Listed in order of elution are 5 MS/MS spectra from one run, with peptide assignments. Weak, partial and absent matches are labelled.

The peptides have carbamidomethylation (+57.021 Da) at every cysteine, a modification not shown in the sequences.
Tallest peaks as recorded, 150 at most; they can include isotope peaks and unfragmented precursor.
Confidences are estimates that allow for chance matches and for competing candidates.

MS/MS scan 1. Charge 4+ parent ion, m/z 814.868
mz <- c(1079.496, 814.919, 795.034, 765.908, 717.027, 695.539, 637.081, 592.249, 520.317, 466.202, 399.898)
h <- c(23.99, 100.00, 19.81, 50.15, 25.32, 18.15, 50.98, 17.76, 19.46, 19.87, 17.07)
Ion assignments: 1079.496 (y18(2+)), 466.202 (b4), 520.317 (y4), 592.249 (b6-H3PO4)
Likeliest peptide: DHNVGS[+79.9663]PPKSPTHAS[+79.9663]PQHTQTEKDYPLK [0.25]; alternatively DHNVGS[+79.9663]PPKS[+79.9663]PTHASPQHTQTEKDYPLK [0.10]; alternatively DHNVGS[+79.9663]PPKSPTHASPQHTQT[+79.9663]EKDYPLK [0.05]; alternatively DHNVGSPPKS[+79.9663]PTHAS[+79.9663]PQHTQTEKDYPLK [0.05]; alternatively something unlisted [0.55]
The peaks do not settle the modification site.

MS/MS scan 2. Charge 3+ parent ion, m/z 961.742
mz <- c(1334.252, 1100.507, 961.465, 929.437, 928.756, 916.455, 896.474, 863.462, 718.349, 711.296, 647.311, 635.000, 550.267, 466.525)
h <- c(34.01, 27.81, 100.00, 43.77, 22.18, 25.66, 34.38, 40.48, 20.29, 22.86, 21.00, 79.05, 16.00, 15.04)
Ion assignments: 916.455 (y8), 647.311 (y5), 718.349 (y6), 550.267 (y10-H3PO4(2+))
Likeliest peptide: AETEEAAHSVSQEMSVNS[+79.9663]PTAQESQR [0.30]; alternatively AETEEAAHSVSQEMS[+79.9663]VNSPTAQESQR [0.10]; alternatively AETEEAAHS[+79.9663]VSQEMSVNSPTAQESQR [0.05]; alternatively something unlisted [0.55]
The peaks do not settle the modification site.

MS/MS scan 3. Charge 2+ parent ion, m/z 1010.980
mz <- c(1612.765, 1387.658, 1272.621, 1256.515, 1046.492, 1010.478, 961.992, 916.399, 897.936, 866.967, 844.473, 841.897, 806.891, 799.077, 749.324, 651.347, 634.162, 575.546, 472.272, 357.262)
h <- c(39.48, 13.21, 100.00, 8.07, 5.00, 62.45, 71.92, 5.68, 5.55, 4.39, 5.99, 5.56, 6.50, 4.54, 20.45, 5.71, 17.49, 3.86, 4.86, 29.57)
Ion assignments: 1272.621 (y12), 961.992 (precursor-H3PO4(2+)), 1612.765 (y15), 749.324 (b6), 1387.658 (y13), 806.891 (y15(2+)), 844.473 (y8), 651.347 (b6-H3PO4), 916.399 (b8-NH3), 897.936 (y17-H3PO4(2+)), 472.272 (y4)
Likeliest peptide: KLS[+79.9663]PQDPSEDVSSVDPLK [0.90]
Modifications: phosphorylation on S3 | Protein match: HCLS1-binding protein 3 (HS1BP3, Q53T59) | Species: Homo sapiens

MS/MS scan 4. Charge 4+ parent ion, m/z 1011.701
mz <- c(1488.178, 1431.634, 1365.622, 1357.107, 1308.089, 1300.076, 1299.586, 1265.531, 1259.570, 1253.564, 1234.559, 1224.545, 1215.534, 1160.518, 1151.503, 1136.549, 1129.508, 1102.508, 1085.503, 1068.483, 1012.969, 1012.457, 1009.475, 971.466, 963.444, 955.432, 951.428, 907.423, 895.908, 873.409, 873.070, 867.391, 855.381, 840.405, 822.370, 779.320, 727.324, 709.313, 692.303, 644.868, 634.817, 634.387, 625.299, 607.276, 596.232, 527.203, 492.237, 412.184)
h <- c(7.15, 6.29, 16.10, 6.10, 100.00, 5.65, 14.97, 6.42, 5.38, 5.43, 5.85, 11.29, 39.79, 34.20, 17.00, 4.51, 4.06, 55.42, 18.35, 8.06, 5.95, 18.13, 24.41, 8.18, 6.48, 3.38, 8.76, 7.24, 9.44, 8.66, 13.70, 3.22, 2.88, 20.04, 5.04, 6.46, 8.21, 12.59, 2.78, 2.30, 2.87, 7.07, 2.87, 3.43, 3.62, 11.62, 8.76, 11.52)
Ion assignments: 1308.089 (y24-H3PO4(2+)), 1102.508 (y20-H3PO4(2+)), 1009.475 (y18-H3PO4(2+)), 1151.503 (y20(2+)), 1299.586 (y35(3+)), 412.184 (internal PAEN), 895.908 (y16-H3PO4(2+)), 492.237 (y4), 907.423 (y8), 779.320 (y7), 1357.107 (y24(2+)), 1234.559 (y11-NH3), 1259.570 (y23-H3PO4(2+)), 1136.549 (y10), 1129.508 (y30(3+)), 607.276 (y5)
Likeliest peptide: FVPAENDSILMNPAQDGEVQLS[+79.9663]QNDDKTKGDDTDTR [0.75]; alternatively FVPAENDSILMNPAQDGEVQLSQNDDKT[+79.9663]KGDDTDTR [0.10]
The peaks do not settle the modification site.
Protein match: TP53-binding protein 1 (TP53BP1, Q12888) | Species: Homo sapiens

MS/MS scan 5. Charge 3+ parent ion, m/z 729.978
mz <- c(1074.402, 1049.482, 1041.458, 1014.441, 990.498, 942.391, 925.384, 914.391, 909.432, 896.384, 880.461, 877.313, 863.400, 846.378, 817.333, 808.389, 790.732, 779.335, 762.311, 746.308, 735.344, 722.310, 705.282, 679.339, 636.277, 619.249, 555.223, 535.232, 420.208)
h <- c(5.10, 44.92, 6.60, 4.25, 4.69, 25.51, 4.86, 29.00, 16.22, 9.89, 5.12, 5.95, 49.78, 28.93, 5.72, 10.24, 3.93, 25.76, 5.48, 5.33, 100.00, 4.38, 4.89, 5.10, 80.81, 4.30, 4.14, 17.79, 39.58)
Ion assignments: 735.344 (y6), 636.277 (y5), 863.400 (y7), 1049.482 (y8), 420.208 (y3), 846.378 (y7-NH3), 779.335 (b8-H3PO4), 942.391 (b9-H3PO4), 535.232 (y4), 1041.458 (b10-H3PO4), 877.313 (b8), 722.310 (b7-H3PO4), 619.249 (y5-NH3)
Likeliest peptide: [-17.0265]-QIANS[+79.9663]QDGYVWQVTDMNR [0.99]
Modifications: cyclisation to pyroglutamate on the N-terminus and phosphorylation on S5 | Protein match: RNA-binding protein RO60 (RO60, P10155) | Species: Homo sapiens

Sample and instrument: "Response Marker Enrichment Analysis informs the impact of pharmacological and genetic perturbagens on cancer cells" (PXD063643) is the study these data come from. The sample comes from Homo sapiens. This study builds and validates an enrichment method, Response Marker Enrichment Analysis, for inferring the effects of drugs on cancer cells from proteomics data. In this phosphoproteomics set, three acute myeloid leukaemia cell lines (P31/FUJ, MV4-11, HL-60) were treated with cytarabine for 2, 6 or 24 hours or left as controls, in triplicate, to build compound activity marker signatures. The sample: strain: HL-60; material: acute myeloid leukaemia cell line cells; health: acute myeloid leukaemia; treatment: cytarabine; dose: 2 µM; time: 2 h; extract: phosphopeptide enrichment (TiO2). Digestion: trypsin. Tandem mass spectra were obtained on Q Exactive.